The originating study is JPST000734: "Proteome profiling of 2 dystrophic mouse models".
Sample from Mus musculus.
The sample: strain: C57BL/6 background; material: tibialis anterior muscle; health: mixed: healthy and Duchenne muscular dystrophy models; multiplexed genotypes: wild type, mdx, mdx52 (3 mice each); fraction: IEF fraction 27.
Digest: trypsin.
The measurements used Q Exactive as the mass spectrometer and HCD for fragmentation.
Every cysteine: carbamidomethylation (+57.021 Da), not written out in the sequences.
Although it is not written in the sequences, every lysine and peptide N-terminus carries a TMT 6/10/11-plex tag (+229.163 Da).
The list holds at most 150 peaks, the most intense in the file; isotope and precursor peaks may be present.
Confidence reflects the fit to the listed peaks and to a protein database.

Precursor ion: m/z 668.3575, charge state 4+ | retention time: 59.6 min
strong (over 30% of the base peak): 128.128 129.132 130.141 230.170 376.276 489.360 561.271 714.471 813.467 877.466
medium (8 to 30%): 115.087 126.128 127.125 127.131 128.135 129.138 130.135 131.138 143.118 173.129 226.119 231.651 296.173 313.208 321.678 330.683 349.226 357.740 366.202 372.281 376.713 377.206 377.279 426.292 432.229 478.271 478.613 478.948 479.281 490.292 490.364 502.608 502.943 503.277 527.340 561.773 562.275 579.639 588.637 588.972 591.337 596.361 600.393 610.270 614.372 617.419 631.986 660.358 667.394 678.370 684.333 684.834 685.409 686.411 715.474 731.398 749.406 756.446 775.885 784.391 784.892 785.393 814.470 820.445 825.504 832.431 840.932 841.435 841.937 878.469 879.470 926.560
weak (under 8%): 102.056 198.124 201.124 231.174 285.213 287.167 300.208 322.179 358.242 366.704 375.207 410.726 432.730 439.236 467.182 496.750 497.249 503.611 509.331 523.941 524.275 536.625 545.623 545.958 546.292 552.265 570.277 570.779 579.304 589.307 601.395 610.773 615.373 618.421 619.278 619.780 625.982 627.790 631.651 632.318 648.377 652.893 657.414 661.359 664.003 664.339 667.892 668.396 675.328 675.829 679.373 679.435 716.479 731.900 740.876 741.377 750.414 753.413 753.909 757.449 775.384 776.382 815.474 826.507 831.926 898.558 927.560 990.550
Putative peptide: M[Oxidation]ITSAAGIISLLDEEEPQLK with a potassium ion in place of a proton (+37.956 Da); the site is not settled (confidence 0.90)
From protein: 26S proteasome non-ATPase regulatory subunit 1 (Psmd1, Q3TXS7) | Position in protein: 1-20
Matched peaks: immonium E 102.056, reporter ion 126.128, reporter ion 127.125, reporter ion 127.131, reporter ion 128.128, reporter ion 128.135, reporter ion 129.132, reporter ion 129.138, reporter ion 130.135, reporter ion 130.141, reporter ion 131.138, int. IS-CO 173.129, int. PQ-CO 198.124, int. IS 201.124, int. PQ 226.119, whole tag 230.170, whole tag M+1 231.174, y4-NH3²⁺ 349.226, y4²⁺ 357.740, y4²⁺ M+1 358.242, y1 376.276, b1 377.206, y1 M+1 377.279, b2-CH4SO 426.292, y2 489.360, b2 490.292, y2 M+1 490.364, y6-H2O²⁺ 496.750, y6-NH3²⁺ 497.249, b3-CH4SO 527.340, y7-H2O²⁺ 561.271, y7-H2O²⁺ M+1 561.773, y7-H2O²⁺ M+2 562.275, y7²⁺ 570.277, y7²⁺ M+1 570.779, b3 591.337, y3-NH3 600.393, y3-NH3 M+1 601.395, b4-CH4SO 614.372, b4-CH4SO M+1 615.373, y3 617.419, y3 M+1 618.421, y8-NH3²⁺ 619.278, y8-NH3²⁺ M+1 619.780, y8²⁺ 627.790, b4-H2O 660.358, b4-H2O M+1 661.359, y9-H2O²⁺ 675.328, y9-NH3²⁺ 675.829, b4 678.370, b4 M+1 679.373, y9²⁺ 684.333, y9²⁺ M+1 684.834, b5-CH4SO 685.409, b5-CH4SO M+1 686.411, y4 714.471, y4 M+1 715.474, y4 M+2 716.479, b5-H2O 731.398, y10²⁺ 740.876, y10²⁺ M+1 741.377, b5 749.406, b5 M+1 750.414, b6-CH4SO 756.446, b6-CH4SO M+1 757.449, y11-H2O²⁺ 775.384, y11-NH3²⁺ 775.885, y11-NH3²⁺ M+1 776.382, y11²⁺ 784.391, y11²⁺ M+1 784.892, y11²⁺ M+2 785.393, b7-CH4SO 813.467, b7-CH4SO M+1 814.470, b7-CH4SO M+2 815.474, b6 820.445, y5-H2O 825.504, y5-H2O M+1 826.507, y12-H2O²⁺ 831.926, y12-NH3²⁺ 832.431, y12²⁺ 840.932, y12²⁺ M+1 841.435, y12²⁺ M+2 841.937, b7 877.466, b7 M+1 878.469, b7 M+2 879.470, b8 990.550